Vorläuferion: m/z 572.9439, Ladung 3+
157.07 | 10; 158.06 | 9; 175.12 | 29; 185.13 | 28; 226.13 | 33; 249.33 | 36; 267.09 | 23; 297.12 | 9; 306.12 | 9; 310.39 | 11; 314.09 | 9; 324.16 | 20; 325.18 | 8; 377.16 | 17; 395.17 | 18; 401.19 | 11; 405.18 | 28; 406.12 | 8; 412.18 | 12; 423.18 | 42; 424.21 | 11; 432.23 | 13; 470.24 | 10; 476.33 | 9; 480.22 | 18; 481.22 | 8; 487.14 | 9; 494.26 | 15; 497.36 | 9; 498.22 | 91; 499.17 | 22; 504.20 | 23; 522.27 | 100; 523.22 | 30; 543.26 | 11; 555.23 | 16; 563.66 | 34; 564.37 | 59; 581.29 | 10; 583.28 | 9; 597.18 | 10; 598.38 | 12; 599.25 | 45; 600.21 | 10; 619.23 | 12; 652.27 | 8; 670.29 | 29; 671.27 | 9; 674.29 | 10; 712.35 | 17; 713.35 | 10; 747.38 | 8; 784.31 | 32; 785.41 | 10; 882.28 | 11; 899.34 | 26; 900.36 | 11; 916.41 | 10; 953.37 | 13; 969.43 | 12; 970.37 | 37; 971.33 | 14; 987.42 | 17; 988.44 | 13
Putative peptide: EHGVVPQADNATPSER[Label:13C(6)15N(4)] - very high, 99%
Molecular formula: C64[13C]6H111N19[15N]4O27
Share of listed intensity explained: 62%
Bonds covered: 14 of 15
Precursor neutral mass: 1715.810 Da
Residues the ladder does not order: E1-H2
Explained peaks:
  185.13 y1
  314.09 y2
  401.19 y3
  498.22 y4
  599.25 y5
  670.29 y6
  784.31 y7
  899.34 y8
  970.37 y9
  598.38 y11²⁺
  267.09 b2
  324.16 b3
  423.18 b4
  522.27 b5
  619.23 b6
  747.38 b7
  297.12 y2-NH3
  480.22 y4-H2O
  581.29 y5-H2O
  652.27 y6-H2O
  306.12 b3-H2O
  405.18 b4-H2O
  504.20 b5-H2O
  395.17 a4
  494.26 a5
  406.12 b4-H2O isotope
  424.21 b4 isotope
  499.17 y4 isotope
  523.22 b5 isotope
  600.21 y5 isotope
  671.27 y6 isotope
  785.41 y7 isotope
  900.36 y8 isotope
  971.33 y9 isotope

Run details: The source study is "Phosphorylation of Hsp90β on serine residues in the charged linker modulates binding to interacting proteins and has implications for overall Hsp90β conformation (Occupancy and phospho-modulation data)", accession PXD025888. In terms of species, the sample is from Homo sapiens. Measured on Orbitrap Fusion. Fragment masses are of low resolution, good to about 0.5 m/z.